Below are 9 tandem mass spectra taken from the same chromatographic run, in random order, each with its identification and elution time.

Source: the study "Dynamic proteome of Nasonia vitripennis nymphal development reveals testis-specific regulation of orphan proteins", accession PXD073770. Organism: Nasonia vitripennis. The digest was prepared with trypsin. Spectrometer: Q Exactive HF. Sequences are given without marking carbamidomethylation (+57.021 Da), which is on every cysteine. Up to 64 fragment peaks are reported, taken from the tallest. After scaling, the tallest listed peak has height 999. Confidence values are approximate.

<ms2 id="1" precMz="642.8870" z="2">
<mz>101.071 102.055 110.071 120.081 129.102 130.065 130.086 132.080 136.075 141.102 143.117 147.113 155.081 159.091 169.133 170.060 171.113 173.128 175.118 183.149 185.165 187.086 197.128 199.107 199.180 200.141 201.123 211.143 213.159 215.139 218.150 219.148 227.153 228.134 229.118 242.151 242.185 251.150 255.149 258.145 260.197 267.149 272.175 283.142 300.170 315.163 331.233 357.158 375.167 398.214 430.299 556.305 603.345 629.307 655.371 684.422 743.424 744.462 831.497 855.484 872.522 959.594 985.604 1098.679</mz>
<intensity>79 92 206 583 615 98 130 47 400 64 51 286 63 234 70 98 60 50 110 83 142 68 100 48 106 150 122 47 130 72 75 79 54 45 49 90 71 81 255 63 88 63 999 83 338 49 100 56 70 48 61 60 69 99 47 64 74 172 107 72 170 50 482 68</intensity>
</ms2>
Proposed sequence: WIIQSNLVLAK
Confidence: 99%
Ion assignments: 101.07 imm. Q, 129.10 y1-H2O+, 130.09 y1-NH3+, 147.11 y1+, 159.09 imm. W, 200.14 y2-H2O+, 201.12 y2-NH3+, 218.15 y2+, 272.18 a2+, 300.17 b2+, 331.23 y3+, 430.30 y4+, 744.46 y7+, 872.52 y8+, 985.60 y9+, 1098.68 y10+
Retention time: 76.9 min

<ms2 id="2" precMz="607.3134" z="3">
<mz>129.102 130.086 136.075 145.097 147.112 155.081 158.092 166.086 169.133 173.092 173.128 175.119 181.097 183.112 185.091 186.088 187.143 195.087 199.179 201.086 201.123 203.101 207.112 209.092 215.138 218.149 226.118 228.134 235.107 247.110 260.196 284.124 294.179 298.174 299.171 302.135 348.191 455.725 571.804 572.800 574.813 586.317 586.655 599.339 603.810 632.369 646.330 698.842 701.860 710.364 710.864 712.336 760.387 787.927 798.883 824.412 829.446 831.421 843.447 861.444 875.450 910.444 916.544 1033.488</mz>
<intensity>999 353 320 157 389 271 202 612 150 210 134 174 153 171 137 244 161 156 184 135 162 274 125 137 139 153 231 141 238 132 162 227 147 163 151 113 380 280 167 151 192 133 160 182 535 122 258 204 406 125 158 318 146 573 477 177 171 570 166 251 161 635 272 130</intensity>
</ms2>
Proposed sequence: ATEVQFANKPSVSNEAK
Confidence: 99%
Ion assignments: 129.10 y1-H2O+, 130.09 y1-NH3+, 145.10 a2+, 147.11 y1+, 155.08 b2-H2O+, 173.09 b2+, 201.12 y2-NH3+, 218.15 y2+, 284.12 b3-H2O+, 302.14 b3+, 572.80 y11++, 646.33 y12++, 701.86 y13-NH3++, 710.36 y13++, 710.86 y13++ isotope, 824.41 y15++, 831.42 y8+
Retention time: 29.2 min

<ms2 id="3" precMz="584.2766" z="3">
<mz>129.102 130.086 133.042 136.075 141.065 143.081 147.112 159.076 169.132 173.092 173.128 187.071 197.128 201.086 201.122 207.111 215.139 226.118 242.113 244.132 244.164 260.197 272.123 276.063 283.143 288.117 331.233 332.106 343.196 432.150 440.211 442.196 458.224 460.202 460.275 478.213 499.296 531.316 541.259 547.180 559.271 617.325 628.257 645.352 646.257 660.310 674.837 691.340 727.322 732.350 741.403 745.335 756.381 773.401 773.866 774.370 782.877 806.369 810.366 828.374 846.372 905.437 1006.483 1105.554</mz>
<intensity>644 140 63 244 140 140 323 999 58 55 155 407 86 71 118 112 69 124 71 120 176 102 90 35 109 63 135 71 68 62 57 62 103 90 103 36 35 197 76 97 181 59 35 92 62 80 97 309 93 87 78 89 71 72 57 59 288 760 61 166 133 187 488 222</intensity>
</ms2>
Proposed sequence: DATDDKVTVDCAEAIK
Confidence: 99%
Ion assignments: 129.10 y1-H2O+, 130.09 y1-NH3+, 133.04 imm. C(cam), 147.11 y1+, 159.08 a2+, 173.09 AT internal, 173.13 VT-CO internal, 187.07 b2+, 201.09 AE internal, 201.12 VT internal, 260.20 y2+, 272.12 AEA internal, 276.06 DC internal, 288.12 b3+, 331.23 y3+, 332.11 TDD internal, 343.20 DKV internal, 432.15 CAEA internal, 458.22 DDKV internal, 460.20 TDDK internal, 460.28 y4+, 531.32 y5+, 617.33 y11++, 628.26 b6-H2O+, 646.26 b6+, 674.84 y12++, 691.34 y6+, 727.32 b7-H2O+, 732.35 y13++, 745.34 b7+, 773.87 y14-H2O++, 774.37 y14-NH3++, 782.88 y14++, 806.37 y7+, 828.37 b8-H2O+, 846.37 b8+, 905.44 y8+, 1006.48 y9+, 1105.55 y10+
Retention time: 39.8 min

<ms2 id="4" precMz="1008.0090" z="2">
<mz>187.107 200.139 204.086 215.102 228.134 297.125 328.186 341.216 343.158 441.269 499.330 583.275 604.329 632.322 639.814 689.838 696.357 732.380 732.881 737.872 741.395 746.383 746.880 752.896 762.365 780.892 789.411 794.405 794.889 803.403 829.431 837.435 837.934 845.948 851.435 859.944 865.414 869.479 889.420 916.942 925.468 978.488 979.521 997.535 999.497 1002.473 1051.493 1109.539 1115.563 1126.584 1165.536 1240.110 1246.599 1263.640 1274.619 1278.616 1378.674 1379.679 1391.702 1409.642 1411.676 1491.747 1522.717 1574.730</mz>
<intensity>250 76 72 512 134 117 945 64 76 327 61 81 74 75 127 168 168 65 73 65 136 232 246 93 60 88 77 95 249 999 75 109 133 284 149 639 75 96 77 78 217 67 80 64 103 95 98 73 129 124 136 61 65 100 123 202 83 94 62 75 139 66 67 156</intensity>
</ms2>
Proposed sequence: DVLIYHKQEHDLNIMF
Confidence: 99%
Ion assignments: 187.11 a2+, 200.14 LN-CO internal, 215.10 b2+, 228.13 LN internal, 297.13 y2+, 328.19 b3+, 341.22 LNI internal, 343.16 DLN internal, 441.27 b4+, 604.33 b5+, 632.32 b10++, 689.84 b11++, 737.87 b12-NH3++, 741.40 b6+, 746.38 b12++, 746.88 b12++ isotope, 794.41 b13-H2O++, 794.89 b13-NH3++, 803.40 b13++, 851.44 b14-NH3++, 859.94 b14++, 869.48 b7+, 889.42 y7+, 916.94 b15-NH3++, 925.47 b15++, 979.52 b8-H2O+, 997.54 b8+, 999.50 parent-NH3++, 1126.58 b9+, 1246.60 b10-NH3+, 1263.64 b10+, 1274.62 y10+, 1378.67 b11+, 1379.68 b11+ isotope, 1411.68 y11+, 1491.75 b12+, 1574.73 y12+
Retention time: 70.3 min

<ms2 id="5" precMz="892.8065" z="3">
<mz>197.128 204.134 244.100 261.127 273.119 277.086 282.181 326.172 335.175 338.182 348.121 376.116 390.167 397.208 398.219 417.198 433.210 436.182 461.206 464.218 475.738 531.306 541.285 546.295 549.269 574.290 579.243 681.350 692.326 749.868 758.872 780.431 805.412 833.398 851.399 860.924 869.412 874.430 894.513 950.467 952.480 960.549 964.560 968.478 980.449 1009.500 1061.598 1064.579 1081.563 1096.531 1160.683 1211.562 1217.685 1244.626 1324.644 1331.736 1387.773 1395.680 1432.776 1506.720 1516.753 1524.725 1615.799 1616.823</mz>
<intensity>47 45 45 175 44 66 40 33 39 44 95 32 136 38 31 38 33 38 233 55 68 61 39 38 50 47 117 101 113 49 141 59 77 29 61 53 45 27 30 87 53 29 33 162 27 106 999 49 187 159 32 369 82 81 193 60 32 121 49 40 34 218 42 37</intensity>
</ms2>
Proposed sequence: HTQSINTSVLYTNGVPALVTLEYR
Confidence: 99%
Ion assignments: 197.13 VP internal, 273.12 TNG internal, 282.18 PAL internal, 338.18 y2+, 436.18 YTNG internal, 475.74 b9-H2O++, 531.31 y9++, 541.29 b10++, 549.27 b5-H2O+, 681.35 y5+, 749.87 b14-H2O++, 758.87 b14++, 780.43 y6+, 851.40 b8-H2O+, 869.41 b8+, 950.47 b9-H2O+, 964.56 y8+, 968.48 b9+, 1061.60 y9+, 1081.56 b10+, 1160.68 y10+, 1217.69 y11+, 1244.63 b11+, 1331.74 y12+, 1432.78 y13+, 1516.75 b14+, 1615.80 b15+
Probable co-eluting peptide: IM(ox)EAIDSGFIIDEMGK (2+, m/z 892.92): 204.13 y2+, 261.13 b2+, 335.18 y3+, 390.17 b3+, 461.21 b4+, 464.22 y4+, 574.29 b5+, 579.24 y5+, 692.33 y6+, 805.41 y7+, 952.48 y8+, 1009.50 y9+, 1096.53 y10+, 1211.56 y11+, 1324.64 y12+, 1395.68 y13+, 1524.73 y14+
Retention time: 80.3 min

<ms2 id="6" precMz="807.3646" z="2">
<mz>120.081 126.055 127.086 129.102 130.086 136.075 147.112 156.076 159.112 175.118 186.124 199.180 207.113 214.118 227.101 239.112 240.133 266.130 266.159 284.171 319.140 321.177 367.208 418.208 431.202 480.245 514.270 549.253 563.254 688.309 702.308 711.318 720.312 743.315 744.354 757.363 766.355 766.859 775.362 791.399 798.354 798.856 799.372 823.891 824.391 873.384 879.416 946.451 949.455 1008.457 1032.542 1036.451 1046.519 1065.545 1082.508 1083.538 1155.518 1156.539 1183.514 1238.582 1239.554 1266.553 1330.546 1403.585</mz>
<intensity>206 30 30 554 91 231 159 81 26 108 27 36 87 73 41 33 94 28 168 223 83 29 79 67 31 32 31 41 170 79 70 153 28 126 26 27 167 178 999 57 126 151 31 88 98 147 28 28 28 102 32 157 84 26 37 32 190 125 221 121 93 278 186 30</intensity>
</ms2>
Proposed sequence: SFRGDFYYFM(ox)HK
Confidence: 99%
Ion assignments: 120.08 imm. F, 129.10 y1-H2O+, 130.09 y1-NH3+, 136.08 imm. Y, 147.11 y1+, 207.11 a2+, 266.16 y2-H2O+, 284.17 y2+, 367.21 y3-CH4SO+, 431.20 y3+, 563.25 b5+, 775.36 parent-CH4SO++, 798.35 parent-H2O++, 798.86 parent-H2O++ isotope, 873.38 b7+, 1008.46 a8+, 1036.45 b8+, 1155.52 a9+, 1183.51 b9+, 1266.55 b10-CH4SO+, 1330.55 b10+
Retention time: 48.7 min

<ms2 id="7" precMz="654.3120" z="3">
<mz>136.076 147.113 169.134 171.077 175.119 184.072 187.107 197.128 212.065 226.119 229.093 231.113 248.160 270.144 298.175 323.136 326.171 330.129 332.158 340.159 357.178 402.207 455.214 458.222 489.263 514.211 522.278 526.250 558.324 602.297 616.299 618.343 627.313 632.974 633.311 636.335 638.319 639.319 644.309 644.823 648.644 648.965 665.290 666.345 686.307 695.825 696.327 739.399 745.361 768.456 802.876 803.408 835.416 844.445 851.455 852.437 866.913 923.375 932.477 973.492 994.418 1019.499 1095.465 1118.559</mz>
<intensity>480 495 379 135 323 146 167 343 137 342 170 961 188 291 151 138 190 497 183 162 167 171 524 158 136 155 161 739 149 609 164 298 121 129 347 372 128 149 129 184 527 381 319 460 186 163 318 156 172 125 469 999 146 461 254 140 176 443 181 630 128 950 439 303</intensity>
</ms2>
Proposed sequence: NNKDVDLEETHGTLM(ox)TK
Confidence: 99%
Ion assignments: 147.11 y1+, 212.07 b2-NH3+, 229.09 b2+, 248.16 y2+, 330.13 DVD internal, 340.16 b3-NH3+, 402.21 y7++, 458.22 KDVD internal, 616.30 y16+++, 638.32 y11++, 648.64 parent-NH3+++, 666.35 y6+, 686.31 b6+, 695.83 y12++, 745.36 y13++, 802.88 y14++, 803.41 y7+, 866.91 y15++
Retention time: 24.8 min

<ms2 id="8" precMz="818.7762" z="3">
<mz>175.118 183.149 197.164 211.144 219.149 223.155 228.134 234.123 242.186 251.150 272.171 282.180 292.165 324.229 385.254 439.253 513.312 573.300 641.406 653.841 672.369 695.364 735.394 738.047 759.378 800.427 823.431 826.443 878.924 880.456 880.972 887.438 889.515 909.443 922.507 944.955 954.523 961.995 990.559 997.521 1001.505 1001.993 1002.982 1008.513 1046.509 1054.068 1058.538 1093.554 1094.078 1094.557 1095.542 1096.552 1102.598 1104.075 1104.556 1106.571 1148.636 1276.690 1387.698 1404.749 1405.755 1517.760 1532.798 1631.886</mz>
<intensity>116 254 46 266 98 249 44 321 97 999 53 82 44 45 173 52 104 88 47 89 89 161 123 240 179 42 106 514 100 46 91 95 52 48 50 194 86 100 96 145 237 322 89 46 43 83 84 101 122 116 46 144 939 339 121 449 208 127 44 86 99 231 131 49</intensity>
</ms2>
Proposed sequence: IHPLAYQVQQQSATTFKQPLR
Confidence: 99%
Ion assignments: 175.12 y1+, 183.15 PL-CO internal, 211.14 PL internal, 223.16 a2+, 228.13 QV internal, 251.15 b2+, 282.18 PLA internal, 385.25 y3+, 513.31 y4+, 573.30 PLAYQ internal, 641.41 y5+, 653.84 b11++, 672.37 PLAYQV internal, 735.39 y19+++, 823.43 b7+, 880.46 y15++, 889.52 y7+, 922.51 b8+, 962.00 y16++, 990.56 y8+, 997.52 y17++, 1054.07 y18++, 1094.08 y19-NH3++, 1102.60 y19++, 1148.64 y10+, 1276.69 y11+, 1387.70 y12-NH3+, 1404.75 y12+, 1405.76 y12+ isotope, 1532.80 y13+, 1631.89 y14+
Retention time: 48.9 min

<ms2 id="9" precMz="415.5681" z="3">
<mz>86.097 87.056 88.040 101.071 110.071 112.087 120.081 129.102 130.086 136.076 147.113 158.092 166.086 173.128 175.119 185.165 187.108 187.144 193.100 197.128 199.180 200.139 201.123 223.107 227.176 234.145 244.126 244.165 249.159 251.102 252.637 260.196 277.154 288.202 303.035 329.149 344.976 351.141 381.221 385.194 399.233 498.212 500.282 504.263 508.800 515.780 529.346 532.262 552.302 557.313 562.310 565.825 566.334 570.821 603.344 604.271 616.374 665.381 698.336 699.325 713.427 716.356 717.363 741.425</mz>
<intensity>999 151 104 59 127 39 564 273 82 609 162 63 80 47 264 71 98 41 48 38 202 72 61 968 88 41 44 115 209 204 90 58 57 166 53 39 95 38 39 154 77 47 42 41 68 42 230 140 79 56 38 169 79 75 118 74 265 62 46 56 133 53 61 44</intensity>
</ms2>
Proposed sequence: NNRFPSLQLR
Confidence: 99%
Ion assignments: 86.10 imm. L/I, 87.06 a1+, 101.07 imm. Q, 112.09 imm. R-NH3, 120.08 imm. F, 158.09 y1-NH3+, 173.13 SL-CO internal, 175.12 y1+, 193.10 b3++, 201.12 SL internal, 288.20 y2+, 385.19 b3+, 399.23 y3-NH3+, 500.28 y8-NH3++, 504.26 a4+, 508.80 y8++, 529.35 y4+, 532.26 b4+, 557.31 y9-NH3++, 565.83 y9++, 616.37 y5+, 698.34 b6-H2O+, 699.33 b6-NH3+, 713.43 y6+, 716.36 b6+
Retention time: 45.4 min